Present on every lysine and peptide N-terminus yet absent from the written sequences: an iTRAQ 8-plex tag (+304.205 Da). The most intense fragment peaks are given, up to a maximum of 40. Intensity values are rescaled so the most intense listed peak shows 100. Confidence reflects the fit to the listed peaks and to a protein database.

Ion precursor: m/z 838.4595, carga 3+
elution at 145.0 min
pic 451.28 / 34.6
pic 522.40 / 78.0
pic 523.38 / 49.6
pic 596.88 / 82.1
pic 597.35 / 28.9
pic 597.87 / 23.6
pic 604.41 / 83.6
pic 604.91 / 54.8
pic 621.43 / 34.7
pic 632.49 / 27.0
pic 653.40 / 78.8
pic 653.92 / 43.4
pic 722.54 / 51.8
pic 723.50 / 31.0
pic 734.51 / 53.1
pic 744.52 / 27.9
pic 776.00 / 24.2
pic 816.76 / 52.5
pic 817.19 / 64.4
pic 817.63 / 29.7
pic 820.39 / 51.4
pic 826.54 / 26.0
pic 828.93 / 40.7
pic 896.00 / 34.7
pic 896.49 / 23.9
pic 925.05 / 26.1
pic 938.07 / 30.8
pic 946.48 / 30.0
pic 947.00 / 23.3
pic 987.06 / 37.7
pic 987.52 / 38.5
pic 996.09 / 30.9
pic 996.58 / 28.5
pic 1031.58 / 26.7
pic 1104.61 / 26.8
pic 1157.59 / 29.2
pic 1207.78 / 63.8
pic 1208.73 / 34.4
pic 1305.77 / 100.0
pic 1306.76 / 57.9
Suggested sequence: VLDFEHFLPM[+15.9949]LQTVAK with an M+1 precursor, 70% or VLDFEHFLPM[+15.9949]LQ[+0.9840]TVAK, 15% or none of these, 15%
Deamidation and a 13C precursor both add about 1 Da.
Assigned peaks for the first candidate: 451.28 -> y1 +K | 522.40 -> y2 +A | 621.43 -> y3 +V | 722.54 -> y4 +T | 1207.78 -> y8 | 734.51 -> y10^2 +FL | 632.49 -> b3 +VLD | 596.88 -> b7^2 | 1305.77 -> b8 +L | 653.40 -> b8^2 | 896.00 -> b12^2 | 946.48 -> b13^2 +T | 996.09 -> b14^2 +V | 1031.58 -> b15^2 +A | 604.41 -> a3 or y8^2 | 723.50 -> y4 M+1 | 1208.73 -> y8 M+1 | 1306.76 -> b8 M+1

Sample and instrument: This sample is of Rattus norvegicus origin. Cleaved with trypsin. Mass spectrometer: Orbitrap Fusion. Fragmentation method: CID. Low-resolution MS/MS; allow 0.5 m/z on fragment masses.